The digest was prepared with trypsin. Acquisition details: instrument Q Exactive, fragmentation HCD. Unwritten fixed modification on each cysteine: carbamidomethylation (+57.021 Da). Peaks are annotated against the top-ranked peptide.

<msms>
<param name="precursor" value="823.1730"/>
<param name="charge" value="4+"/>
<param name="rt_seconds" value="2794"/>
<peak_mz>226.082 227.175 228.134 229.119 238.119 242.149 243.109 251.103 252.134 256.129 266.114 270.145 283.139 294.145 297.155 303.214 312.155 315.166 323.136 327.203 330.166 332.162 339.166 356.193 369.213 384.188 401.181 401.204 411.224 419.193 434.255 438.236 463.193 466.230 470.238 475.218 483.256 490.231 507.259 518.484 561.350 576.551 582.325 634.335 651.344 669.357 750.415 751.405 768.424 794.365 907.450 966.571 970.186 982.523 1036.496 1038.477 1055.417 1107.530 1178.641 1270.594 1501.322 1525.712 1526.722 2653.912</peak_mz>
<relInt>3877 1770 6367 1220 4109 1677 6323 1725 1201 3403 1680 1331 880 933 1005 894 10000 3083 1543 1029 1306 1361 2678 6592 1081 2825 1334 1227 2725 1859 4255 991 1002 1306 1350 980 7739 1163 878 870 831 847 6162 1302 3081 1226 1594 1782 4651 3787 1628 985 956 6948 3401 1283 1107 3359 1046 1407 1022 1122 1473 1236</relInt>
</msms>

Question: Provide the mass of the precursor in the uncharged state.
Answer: Result 3288.663 Da; calc: (m/z − 1.00728) × 4.

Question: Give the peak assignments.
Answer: y2 +KR at 303.214; y3 +M at 434.255; y5 +AE at 634.335; y6 +C at 794.365; y7 +I at 907.450; y8 +E at 1036.496; y9 +A at 1107.530; y10 +Y at 1270.594; y13 +PAS at 1525.712; b4 at 369.213; b5 +N at 483.256; b6 +V at 582.325; b7 +S at 669.357; b8 +V at 768.424; b10 +VD at 982.523; b5-NH3 at 466.230; b7-H2O at 651.344; b8-H2O at 750.415; b8-NH3 at 751.405; b12-H2O at 1178.641; internal PAS-H2O at 238.119; internal PTA-H2O at 252.134; internal PAS at 256.129; internal PTA at 270.145; internal NPA at 283.139; internal TVN-H2O at 297.155; internal DLT-H2O at 312.155; internal TVN at 315.166; internal VNL at 327.203; internal DLT at 330.166; internal NLQ at 356.193; internal PTAN at 384.188; internal SVVD at 401.204; internal PASY at 419.193; internal NLQN at 470.238; internal PASYA at 490.231; y13 iso1 at 1526.722

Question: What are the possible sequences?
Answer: VPTANVSVVDLTVNLQNPASYAEICAEMKR (firm, 99%)

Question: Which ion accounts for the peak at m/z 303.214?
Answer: That peak, m/z 303.214, is y2: the last 2 residues (KR), charge 1+.

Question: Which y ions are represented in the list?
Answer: y2, y3, y5, y6, y7, y8, y9, y10 and y13.